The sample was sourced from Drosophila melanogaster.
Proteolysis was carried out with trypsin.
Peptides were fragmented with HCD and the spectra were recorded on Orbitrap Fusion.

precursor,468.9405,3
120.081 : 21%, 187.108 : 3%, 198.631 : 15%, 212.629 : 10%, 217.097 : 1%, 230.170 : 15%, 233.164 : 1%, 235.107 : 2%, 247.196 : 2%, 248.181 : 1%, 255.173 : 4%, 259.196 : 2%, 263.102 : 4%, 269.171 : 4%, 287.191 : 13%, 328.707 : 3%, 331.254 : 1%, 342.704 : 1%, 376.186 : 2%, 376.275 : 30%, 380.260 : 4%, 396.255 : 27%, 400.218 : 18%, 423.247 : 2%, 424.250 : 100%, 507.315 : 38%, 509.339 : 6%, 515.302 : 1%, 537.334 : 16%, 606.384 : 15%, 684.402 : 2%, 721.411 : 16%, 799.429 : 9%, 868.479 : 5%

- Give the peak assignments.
  376.275 = y1, 507.315 = y2, 606.384 = y3, 721.411 = y4, 868.479 = y5, 287.191 = b1, 424.250 = b2, 212.629 = b2²⁺, 537.334 = b3, 269.171 = b3²⁺, 684.402 = b4, 342.704 = b4²⁺, 799.429 = b5, 400.218 = b5²⁺, 259.196 = a1, 396.255 = a2, 509.339 = a3, 235.107 = int FD-CO, 263.102 = int FD, 376.186 = int IFD, 120.081 = immonium F, 230.170 = intact tag

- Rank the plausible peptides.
  (+229.16)-GHIFDVMK(+229.16) (high, 99%)